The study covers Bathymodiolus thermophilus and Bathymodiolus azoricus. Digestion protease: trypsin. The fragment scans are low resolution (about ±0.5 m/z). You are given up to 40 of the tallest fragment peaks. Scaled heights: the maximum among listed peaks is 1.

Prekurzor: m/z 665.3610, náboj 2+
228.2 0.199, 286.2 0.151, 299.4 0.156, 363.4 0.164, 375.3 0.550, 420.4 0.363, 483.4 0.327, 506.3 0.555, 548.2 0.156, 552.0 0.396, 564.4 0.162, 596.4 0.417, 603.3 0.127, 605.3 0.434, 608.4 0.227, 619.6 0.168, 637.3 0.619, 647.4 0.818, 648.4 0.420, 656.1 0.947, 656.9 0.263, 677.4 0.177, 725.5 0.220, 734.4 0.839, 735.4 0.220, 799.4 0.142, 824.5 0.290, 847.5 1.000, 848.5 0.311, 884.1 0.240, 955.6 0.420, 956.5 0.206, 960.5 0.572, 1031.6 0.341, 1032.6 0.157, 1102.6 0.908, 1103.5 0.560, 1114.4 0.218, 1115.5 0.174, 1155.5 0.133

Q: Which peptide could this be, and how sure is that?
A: VQAALLEVMAER
Est. probability: 99%

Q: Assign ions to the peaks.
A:
228.2  b2
286.2  y2-H2O
299.4  b3
375.3  y3
483.4  b5
506.3  y4
552.0  y10 2+
596.4  b6
605.3  y5
656.1  p-H2O 2+
725.5  b7
734.4  y6
735.4  y6 iso1
824.5  b8
847.5  y7
848.5  y7 iso1
955.6  b9
956.5  b9 iso1
960.5  y8
1031.6  y9
1032.6  y9 iso1
1102.6  y10
1103.5  y10 iso1

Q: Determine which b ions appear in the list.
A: b2, b3, b5, b6, b7, b8 and b9.

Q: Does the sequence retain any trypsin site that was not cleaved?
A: None.

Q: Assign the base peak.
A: m/z 847.5 is identified as y7, representing the last 7 residues (LEVMAER), charge 1+.

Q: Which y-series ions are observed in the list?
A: y3, y4, y5, y6, y7, y8, y9 and y10.